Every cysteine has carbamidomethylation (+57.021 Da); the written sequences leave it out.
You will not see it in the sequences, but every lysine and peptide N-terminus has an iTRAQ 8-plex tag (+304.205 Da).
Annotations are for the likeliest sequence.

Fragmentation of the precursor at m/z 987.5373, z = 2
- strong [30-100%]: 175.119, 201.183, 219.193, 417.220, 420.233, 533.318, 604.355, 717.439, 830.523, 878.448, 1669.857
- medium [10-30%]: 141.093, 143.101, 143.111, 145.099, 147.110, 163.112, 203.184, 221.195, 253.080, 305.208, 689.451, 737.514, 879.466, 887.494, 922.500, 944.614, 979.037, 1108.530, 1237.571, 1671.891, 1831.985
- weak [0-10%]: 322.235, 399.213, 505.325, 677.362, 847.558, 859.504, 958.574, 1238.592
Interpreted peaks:
- 175.119: y(1) +R
- 417.220: y(3) +QN
- 1108.530: y(9)
- 1237.571: y(10) +E
- 737.514: b(1) +K
- 399.213: y(3)-H2O
- 979.037: parent-NH3++
Putative peptide: KEAFNMIDQNR - 0.75

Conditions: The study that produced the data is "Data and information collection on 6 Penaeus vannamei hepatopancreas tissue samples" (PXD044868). Taxonomy: Penaeus vannamei. Sample conditions: material: hepatopancreas; treatment: white spot syndrome virus infection; time: 12 h post infection. Proteolysis was carried out with trypsin. Instrument of acquisition: Q Exactive HF.